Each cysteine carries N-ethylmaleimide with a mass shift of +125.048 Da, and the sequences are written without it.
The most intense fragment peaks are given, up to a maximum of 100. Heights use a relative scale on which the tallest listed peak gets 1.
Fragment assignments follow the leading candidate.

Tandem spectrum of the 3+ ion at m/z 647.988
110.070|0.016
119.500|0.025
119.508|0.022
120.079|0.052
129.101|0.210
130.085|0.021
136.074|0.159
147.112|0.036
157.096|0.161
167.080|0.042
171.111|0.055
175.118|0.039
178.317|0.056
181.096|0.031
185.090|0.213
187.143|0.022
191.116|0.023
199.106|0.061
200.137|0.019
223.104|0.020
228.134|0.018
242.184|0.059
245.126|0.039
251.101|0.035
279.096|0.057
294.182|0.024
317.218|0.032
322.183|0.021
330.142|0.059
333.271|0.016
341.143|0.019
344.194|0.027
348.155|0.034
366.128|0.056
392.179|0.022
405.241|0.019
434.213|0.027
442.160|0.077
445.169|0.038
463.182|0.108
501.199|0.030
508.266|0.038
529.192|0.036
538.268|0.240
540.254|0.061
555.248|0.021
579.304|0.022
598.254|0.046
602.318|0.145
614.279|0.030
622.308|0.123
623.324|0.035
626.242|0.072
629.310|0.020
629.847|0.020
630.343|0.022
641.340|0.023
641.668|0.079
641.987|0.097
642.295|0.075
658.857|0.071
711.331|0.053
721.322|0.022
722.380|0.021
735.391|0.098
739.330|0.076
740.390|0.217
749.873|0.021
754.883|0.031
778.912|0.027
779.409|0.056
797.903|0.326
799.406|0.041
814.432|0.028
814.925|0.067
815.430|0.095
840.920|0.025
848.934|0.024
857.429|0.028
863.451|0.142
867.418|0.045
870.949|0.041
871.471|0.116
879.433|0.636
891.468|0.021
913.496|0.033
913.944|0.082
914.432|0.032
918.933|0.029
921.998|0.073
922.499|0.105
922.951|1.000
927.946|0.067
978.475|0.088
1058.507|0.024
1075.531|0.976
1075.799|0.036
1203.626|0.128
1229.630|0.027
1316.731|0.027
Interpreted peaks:
120.079  imm. F
136.074  imm. Y
157.096  a2
167.080  b2-18
175.118  y1
185.090  b2
228.134  internal IN
242.184  internal LK
251.101  internal SY
279.096  internal YD
322.183  y2
330.142  b3-18
341.143  internal PDQ
348.155  b3
366.128  internal SYD
392.179  internal DYL
434.213  b7^2
442.160  internal YDY
445.169  b4-18
463.182  b4
508.266  y3
529.192  internal SYDY
538.268  y8^2
540.254  b9^2
555.248  internal YDYL
602.318  y9^2
622.308  y4
626.242  b5
641.987  parent-18^3
658.857  y10^2
711.331  a6
721.322  b6-18
735.391  y5
739.330  b6
740.390  y11^2
797.903  y12^2
863.451  y6
867.418  b7
879.433  y13^2
913.944  y14-18^2
914.432  y14-17^2
922.951  y14^2
978.475  y7
1058.507  y8-17
1075.531  y8
1203.626  y9
Sequence: PSYDYLKPDQINWFR, 99%
Theoretical neutral mass: 1940.9421 Da; Bonds covered: 14 of 14

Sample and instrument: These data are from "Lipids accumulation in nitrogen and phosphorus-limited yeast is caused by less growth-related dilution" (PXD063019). The study covers Yarrowia lipolytica and Rhodotorula toruloides. Recorded for this sample: strain: IFO0880; material: cells; method: label-free data-dependent acquisition, Orbitrap Fusion Lumos. Digestion enzyme: trypsin. Tandem mass spectra were obtained by HCD.